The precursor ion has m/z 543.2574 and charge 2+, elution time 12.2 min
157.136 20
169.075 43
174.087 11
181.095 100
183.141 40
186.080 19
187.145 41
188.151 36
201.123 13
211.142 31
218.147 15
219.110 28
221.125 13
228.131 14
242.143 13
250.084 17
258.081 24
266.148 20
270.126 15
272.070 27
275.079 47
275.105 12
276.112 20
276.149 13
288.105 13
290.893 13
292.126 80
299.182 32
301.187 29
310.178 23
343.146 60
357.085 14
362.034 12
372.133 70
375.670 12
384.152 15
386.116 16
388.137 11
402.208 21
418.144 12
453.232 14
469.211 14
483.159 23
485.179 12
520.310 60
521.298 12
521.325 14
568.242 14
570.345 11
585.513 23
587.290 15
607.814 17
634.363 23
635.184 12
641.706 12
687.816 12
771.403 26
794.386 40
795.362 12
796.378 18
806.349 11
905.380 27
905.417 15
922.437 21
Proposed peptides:
  YQC(+57.02)NPLYK, 99%
PTMs: carbamidomethylation on C3
Observed mass: 1084.500 Da
Peak assignments: b(2) 292.126 | y(4) 520.310 | y(6) 794.386 | y(2) 310.178 | y(5) 634.363 | y(7) 922.437 | y(7)-NH3 905.417 | b(2)-NH3 275.105

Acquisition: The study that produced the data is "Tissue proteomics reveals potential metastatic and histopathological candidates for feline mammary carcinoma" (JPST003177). Recorded for this sample: organism: Felis catus; health: feline mammary carcinoma. The digest was prepared with trypsin.